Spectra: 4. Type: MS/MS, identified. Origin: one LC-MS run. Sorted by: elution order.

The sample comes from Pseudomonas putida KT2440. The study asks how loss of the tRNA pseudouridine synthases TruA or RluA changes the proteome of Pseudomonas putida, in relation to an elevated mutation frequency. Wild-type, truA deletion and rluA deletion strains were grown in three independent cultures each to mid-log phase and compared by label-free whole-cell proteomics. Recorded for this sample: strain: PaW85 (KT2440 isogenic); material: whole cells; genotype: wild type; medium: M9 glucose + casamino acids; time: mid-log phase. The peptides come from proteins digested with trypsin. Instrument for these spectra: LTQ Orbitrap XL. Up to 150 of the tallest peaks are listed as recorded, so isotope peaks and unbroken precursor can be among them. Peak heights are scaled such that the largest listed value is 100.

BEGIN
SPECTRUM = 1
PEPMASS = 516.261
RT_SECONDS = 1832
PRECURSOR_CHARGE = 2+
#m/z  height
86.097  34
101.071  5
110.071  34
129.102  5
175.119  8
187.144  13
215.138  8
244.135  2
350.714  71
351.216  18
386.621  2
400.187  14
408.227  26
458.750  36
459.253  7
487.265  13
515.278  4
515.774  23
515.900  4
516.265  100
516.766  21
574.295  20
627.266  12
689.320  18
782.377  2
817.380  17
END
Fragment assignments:
- y1 +R, 175.119
- y5, 487.265
- y5^2+, 244.135
- y6 +S, 574.295
- y7 +D, 689.320
- y8 +Q, 817.380
- b2 +LT, 215.138
- y8-H2O^2+, 400.187
- a2, 187.144
- imm. L/I, 86.097
- imm. Q, 101.071
Likeliest peptide: LTQDSPGASR (99%)
Bonds covered: 5 of 9
From protein: Outer membrane protein H1 (oprH, Q88NM2)
Position in protein: 126-135

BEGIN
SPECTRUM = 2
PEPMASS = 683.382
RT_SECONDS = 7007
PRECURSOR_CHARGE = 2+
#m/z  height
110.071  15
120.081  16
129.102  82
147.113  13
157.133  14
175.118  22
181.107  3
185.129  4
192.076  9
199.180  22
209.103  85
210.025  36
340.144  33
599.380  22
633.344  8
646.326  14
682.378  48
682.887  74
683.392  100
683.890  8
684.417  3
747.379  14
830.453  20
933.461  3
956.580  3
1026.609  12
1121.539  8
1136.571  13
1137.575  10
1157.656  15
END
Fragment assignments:
- y1 +K, 147.113
- y5, 599.380
- y10, 1026.609
- y11 +M, 1157.656
- b2 +AH, 209.103
- b3 +M, 340.144
- y1-H2O, 129.102
- a2, 181.107
- internal-LA-CO, 157.133
- internal-LA, 185.129
- imm. H, 110.071
Likeliest peptide: AHMATLAAPLIEK (90%)
Bonds covered: 4 of 12
From protein: DNA primase (dnaG, P0A118)
Position in protein: 392-404

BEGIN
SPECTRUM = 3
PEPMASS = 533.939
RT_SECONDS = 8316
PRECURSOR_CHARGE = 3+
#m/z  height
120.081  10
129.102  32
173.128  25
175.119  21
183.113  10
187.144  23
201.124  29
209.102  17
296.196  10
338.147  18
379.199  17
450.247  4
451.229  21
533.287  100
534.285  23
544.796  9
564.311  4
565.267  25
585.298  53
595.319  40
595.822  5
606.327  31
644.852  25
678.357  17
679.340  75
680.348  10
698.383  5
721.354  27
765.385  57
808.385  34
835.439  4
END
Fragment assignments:
- y3 +TMK, 379.199
- y6 +GAV, 606.327
- y7 +D, 721.354
- y8 +S, 808.385
- b2 +AH, 209.102
- b3 +E, 338.147
- b4 +L, 451.229
- b5 +I, 564.311
- b6 +D, 679.340
- y1-H2O, 129.102
- b6 iso1, 680.348
Likeliest peptide: AHELIDISDGAVTMK (99%)
Bonds covered: 9 of 14
From protein: DNA-binding transcriptional repressor PuuR-putrescine (puuR, Q88CB3)
Position in protein: 78-92

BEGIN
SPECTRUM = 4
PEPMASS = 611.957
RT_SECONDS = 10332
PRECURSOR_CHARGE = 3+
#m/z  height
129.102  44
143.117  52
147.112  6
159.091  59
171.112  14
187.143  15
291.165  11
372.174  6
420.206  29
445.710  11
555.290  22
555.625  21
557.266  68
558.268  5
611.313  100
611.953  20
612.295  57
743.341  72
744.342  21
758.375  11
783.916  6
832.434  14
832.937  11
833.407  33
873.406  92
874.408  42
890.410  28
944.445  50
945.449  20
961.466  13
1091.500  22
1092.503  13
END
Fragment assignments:
- y1 +K, 147.112
- y3 +GS, 291.165
- y4 +E, 420.206
- y5 +H, 557.266
- y6 +W, 743.341
- y6^2+, 372.174
- y7 +F, 890.410
- y7^2+, 445.710
- b6, 758.375
- b7 +D, 873.406
- b8 +A, 944.445
- b9 +F, 1091.500
- y1-H2O, 129.102
- precursor^3+, 611.953
- imm. W, 159.091
- y5 iso1, 558.268
- y6 iso1, 744.342
- b7 iso1, 874.408
- b8 iso1, 945.449
- b9 iso1, 1092.503
Likeliest peptide: RPELDFDAFWHEGSK (99%)
Bonds covered: 8 of 14
From protein: Methionine--tRNA ligase (metG, Q88NV7)
Position in protein: 271-285